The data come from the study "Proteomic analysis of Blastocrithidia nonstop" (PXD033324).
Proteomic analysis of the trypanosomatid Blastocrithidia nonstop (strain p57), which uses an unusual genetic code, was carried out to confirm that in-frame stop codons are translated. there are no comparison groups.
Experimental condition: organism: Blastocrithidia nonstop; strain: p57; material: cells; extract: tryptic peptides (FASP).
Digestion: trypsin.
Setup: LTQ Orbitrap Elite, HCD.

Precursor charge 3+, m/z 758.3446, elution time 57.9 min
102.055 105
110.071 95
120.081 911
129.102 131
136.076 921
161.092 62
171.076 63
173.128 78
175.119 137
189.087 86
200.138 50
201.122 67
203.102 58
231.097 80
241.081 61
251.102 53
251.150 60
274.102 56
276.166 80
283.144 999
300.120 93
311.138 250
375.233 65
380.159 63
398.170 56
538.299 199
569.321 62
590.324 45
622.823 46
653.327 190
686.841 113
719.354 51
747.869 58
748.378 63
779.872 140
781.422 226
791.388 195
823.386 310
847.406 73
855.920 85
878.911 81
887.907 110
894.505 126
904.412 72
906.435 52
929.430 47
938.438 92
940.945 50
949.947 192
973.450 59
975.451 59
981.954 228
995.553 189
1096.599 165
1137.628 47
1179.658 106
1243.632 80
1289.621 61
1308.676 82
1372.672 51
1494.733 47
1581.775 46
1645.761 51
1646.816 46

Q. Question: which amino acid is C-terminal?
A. It is arginine (R).

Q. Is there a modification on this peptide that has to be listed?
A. Yes, it has oxidation on M10.

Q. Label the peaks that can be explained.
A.
| m/z | ion |
|---|---|
| 175.12 | y1 +R |
| 276.17 | y2 +T |
| 375.23 | y3 +V |
| 538.30 | y4 +Y |
| 653.33 | y5 +D |
| 781.42 | y6 +K |
| 894.51 | y7 +L |
| 995.55 | y8 +T |
| 1096.60 | y9 +T |
| 1243.63 | y10 +M(+15.99) |
| 1372.67 | y11 +E |
| 686.84 | y11++ |
| 779.87 | y13++ +GE |
| 1645.76 | y14 +S |
| 823.39 | y14++ |
| 887.91 | y15++ +E |
| 938.44 | y16++ +T |
| 981.95 | y17++ +S |
| 311.14 | b2 +FY |
| 398.17 | b3 +S |
| 1308.68 | y11-CH4SO |
| 1494.73 | y13-CH4SO |
| 747.87 | y13-CH4SO++ |
| 1581.78 | y14-CH4SO |
| 791.39 | y14-CH4SO++ |
| 878.91 | y15-H2O++ |
| 906.44 | y16-CH4SO++ |
| 929.43 | y16-H2O++ |
| 949.95 | y17-CH4SO++ |
| 973.45 | y17-NH3++ |
| 380.16 | b3-H2O |
| 283.14 | a2 |
| 161.09 | ST-CO internal |
| 171.08 | ST-H2O internal |
| 173.13 | VT-CO internal |
| 189.09 | ST internal |
| 201.12 | VT internal |
| 203.10 | TT internal |
| 231.10 | TE internal |
| 251.10 | YS internal |
| 274.10 | ESG internal |
| 102.06 | imm(E) |
| 120.08 | imm(F) |
| 136.08 | imm(Y) |

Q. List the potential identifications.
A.
#1 FYSTESGEEM(+15.99)TTLKDYVTR 99%

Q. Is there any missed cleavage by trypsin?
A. Yes, 1; the enzyme did not cut after K14.

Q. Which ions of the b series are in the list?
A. b2 and b3.